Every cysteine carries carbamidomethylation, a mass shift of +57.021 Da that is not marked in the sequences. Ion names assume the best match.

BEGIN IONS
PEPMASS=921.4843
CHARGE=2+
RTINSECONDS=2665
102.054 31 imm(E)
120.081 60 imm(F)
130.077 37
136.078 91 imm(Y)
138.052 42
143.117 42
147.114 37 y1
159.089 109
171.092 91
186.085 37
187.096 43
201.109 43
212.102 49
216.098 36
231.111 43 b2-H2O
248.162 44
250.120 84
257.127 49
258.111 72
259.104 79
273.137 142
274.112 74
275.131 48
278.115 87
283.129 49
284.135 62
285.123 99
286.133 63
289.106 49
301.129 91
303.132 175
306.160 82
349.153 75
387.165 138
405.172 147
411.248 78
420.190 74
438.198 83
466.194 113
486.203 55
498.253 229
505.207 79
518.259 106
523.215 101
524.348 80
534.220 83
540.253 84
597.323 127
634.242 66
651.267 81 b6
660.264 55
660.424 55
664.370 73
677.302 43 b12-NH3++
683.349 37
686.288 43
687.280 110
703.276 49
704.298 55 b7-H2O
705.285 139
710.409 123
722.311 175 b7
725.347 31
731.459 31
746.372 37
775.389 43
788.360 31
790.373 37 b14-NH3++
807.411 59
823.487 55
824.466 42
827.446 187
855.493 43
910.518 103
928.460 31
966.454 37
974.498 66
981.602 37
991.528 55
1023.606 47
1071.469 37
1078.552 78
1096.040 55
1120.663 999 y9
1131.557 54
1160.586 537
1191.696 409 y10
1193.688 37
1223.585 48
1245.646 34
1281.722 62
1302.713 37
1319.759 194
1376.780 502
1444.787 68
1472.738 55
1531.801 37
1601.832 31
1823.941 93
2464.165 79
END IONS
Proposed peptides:
- TFSAEDAREIYSIIVK	35%

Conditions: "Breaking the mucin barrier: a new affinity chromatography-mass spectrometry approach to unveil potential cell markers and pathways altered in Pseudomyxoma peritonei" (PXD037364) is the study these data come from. The study covers Homo sapiens and Trypanosoma cruzi cruzi. The proteins had been digested by trypsin. Acquired on TripleTOF 6600.